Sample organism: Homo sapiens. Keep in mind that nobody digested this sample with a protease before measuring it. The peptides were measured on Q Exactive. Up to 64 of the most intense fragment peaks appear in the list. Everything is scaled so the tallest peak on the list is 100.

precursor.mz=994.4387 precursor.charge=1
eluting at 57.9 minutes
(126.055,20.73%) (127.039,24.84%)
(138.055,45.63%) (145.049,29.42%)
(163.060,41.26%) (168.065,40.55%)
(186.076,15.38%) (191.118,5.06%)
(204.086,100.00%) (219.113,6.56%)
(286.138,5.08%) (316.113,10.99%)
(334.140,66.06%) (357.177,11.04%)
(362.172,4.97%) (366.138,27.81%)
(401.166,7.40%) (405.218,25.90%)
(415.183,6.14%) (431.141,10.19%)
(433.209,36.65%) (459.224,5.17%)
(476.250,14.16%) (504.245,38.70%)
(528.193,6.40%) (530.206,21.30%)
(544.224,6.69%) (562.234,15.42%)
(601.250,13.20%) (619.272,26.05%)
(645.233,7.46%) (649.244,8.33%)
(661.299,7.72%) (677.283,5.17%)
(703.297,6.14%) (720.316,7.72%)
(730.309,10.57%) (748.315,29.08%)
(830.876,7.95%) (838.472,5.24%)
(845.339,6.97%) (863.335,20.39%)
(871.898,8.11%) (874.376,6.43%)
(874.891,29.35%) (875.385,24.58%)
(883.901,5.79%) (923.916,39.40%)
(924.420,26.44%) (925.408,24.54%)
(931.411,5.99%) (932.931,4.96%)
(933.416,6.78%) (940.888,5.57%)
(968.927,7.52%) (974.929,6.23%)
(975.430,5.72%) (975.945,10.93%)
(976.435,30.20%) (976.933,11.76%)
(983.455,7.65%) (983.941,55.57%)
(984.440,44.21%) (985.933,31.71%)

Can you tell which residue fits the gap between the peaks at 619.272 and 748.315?
Spacing 129.043 -> glutamate (E), residue mass 129.043.

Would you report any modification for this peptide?
No reportable modification.

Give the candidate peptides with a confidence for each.
1) AFDVADEDI	high, 99%

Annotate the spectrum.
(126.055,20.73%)[?] (127.039,24.84%)[?]
(138.055,45.63%)[?] (145.049,29.42%)[?]
(163.060,41.26%)[?] (168.065,40.55%)[?]
(186.076,15.38%)[?] (191.118,5.06%)[a2]
(204.086,100.00%)[?] (219.113,6.56%)[b2]
(286.138,5.08%)[internal DVA] (316.113,10.99%)[internal ADE]
(334.140,66.06%)[b3] (357.177,11.04%)[?]
(362.172,4.97%)[internal FDV] (366.138,27.81%)[?]
(401.166,7.40%)[internal DVAD] (405.218,25.90%)[?]
(415.183,6.14%)[internal VADE] (431.141,10.19%)[internal ADED]
(433.209,36.65%)[b4] (459.224,5.17%)[?]
(476.250,14.16%)[a5] (504.245,38.70%)[b5]
(528.193,6.40%)[?] (530.206,21.30%)[?]
(544.224,6.69%)[y5-H2O] (562.234,15.42%)[y5]
(601.250,13.20%)[?] (619.272,26.05%)[b6]
(645.233,7.46%)[?] (649.244,8.33%)[?]
(661.299,7.72%)[y6] (677.283,5.17%)[?]
(703.297,6.14%)[?] (720.316,7.72%)[a7]
(730.309,10.57%)[b7-H2O] (748.315,29.08%)[b7]
(830.876,7.95%)[?] (838.472,5.24%)[?]
(845.339,6.97%)[b8-H2O] (863.335,20.39%)[b8]
(871.898,8.11%)[?] (874.376,6.43%)[?]
(874.891,29.35%)[?] (875.385,24.58%)[?]
(883.901,5.79%)[?] (923.916,39.40%)[?]
(924.420,26.44%)[?] (925.408,24.54%)[?]
(931.411,5.99%)[?] (932.931,4.96%)[?]
(933.416,6.78%)[?] (940.888,5.57%)[?]
(968.927,7.52%)[?] (974.929,6.23%)[?]
(975.430,5.72%)[?] (975.945,10.93%)[?]
(976.435,30.20%)[p-H2O] (976.933,11.76%)[?]
(983.455,7.65%)[?] (983.941,55.57%)[?]
(984.440,44.21%)[?] (985.933,31.71%)[?]